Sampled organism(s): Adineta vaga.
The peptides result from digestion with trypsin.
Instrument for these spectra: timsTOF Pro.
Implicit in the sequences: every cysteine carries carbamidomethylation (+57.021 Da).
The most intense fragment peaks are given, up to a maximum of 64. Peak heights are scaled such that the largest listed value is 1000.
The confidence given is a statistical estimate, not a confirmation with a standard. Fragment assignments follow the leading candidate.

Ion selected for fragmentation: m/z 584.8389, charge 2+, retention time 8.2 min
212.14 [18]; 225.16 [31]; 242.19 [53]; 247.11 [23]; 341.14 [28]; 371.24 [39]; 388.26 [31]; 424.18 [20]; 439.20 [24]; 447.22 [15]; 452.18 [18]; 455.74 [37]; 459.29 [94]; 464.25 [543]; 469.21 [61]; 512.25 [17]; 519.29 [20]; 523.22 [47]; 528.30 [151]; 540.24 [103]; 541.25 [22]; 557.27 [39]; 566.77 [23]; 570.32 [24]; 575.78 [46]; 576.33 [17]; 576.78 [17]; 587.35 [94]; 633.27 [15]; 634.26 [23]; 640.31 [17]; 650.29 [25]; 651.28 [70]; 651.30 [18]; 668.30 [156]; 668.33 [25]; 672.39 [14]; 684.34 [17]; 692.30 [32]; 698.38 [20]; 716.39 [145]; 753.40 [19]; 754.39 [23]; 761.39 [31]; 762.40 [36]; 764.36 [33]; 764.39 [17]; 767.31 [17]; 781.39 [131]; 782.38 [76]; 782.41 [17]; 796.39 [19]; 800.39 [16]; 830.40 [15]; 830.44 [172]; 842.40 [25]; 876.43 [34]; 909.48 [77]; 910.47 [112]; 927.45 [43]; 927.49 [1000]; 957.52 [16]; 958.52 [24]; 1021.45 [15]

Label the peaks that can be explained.
388.26 -> y(3) | 459.29 -> y(4) | 587.35 -> y(5) | 716.39 -> y(6) | 830.44 -> y(7) | 927.49 -> y(8) | 464.25 -> y(8)^2 | 528.30 -> y(9)^2 | 242.19 -> b(2) | 909.48 -> b(8) | 570.32 -> y(5)-NH3 | 698.38 -> y(6)-H2O | 910.47 -> y(8)-NH3 | 455.74 -> y(8)-NH3^2 | 519.29 -> y(9)-H2O^2 | 225.16 -> b(2)-NH3 | 764.39 -> b(7)-NH3 | 576.33 -> precursor-NH3^2 | 341.14 -> internal-PNE | 469.21 -> internal-PNEQ | 540.24 -> internal-PNEQA | 668.30 -> internal-PNEQAQ

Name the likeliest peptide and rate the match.
1) LKPNEQAQIK (99%)

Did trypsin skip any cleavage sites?
There are none.

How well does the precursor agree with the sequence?
Error in ppm: +1.8 (calculated m/z 584.8379).